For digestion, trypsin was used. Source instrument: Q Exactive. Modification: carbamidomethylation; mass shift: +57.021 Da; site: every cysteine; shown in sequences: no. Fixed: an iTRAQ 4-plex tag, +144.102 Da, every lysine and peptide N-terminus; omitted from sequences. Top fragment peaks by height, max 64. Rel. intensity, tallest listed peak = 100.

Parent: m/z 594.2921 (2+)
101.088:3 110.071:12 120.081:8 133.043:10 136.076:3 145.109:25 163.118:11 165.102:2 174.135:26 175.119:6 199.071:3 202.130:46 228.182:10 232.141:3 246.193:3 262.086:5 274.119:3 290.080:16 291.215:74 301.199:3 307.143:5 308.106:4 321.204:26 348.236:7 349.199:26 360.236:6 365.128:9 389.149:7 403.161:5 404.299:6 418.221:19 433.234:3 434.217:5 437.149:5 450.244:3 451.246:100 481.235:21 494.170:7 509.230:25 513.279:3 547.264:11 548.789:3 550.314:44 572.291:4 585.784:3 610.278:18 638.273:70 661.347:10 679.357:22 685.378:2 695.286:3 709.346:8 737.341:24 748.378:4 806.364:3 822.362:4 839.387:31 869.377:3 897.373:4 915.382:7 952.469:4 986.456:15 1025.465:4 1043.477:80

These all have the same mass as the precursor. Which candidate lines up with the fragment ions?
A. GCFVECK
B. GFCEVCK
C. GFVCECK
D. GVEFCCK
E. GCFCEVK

Choice B, GFCEVCK. The counts of b and y ions that match are 8 for A, 12 for B, 8 for C, 7 for D and 6 for E.

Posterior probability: 99%
Interpreted peaks: immonium F = 120.08 | immonium C(cam) = 133.04 | whole tag = 145.11 | a1 = 174.14 | b1 = 202.13 | CE-CO internal = 262.09 | CE internal = 290.08 | y1 = 291.22 | FC internal = 308.11 | a2 = 321.20 | b2 = 349.20 | CEV internal = 389.15 | y2-H2O = 433.23 | y2-NH3 = 434.22 | FCE internal = 437.15 | y2 = 451.25 | a3 = 481.24 | b3 = 509.23 | y3 = 550.31 | p-NH3 2+ = 585.78 | a4 = 610.28 | b4 = 638.27 | y4-H2O = 661.35 | y4 = 679.36 | a5 = 709.35 | b5 = 737.34 | y5-NH3 = 822.36 | y5 = 839.39 | a6 = 869.38 | b6 = 897.37 | y6 = 986.46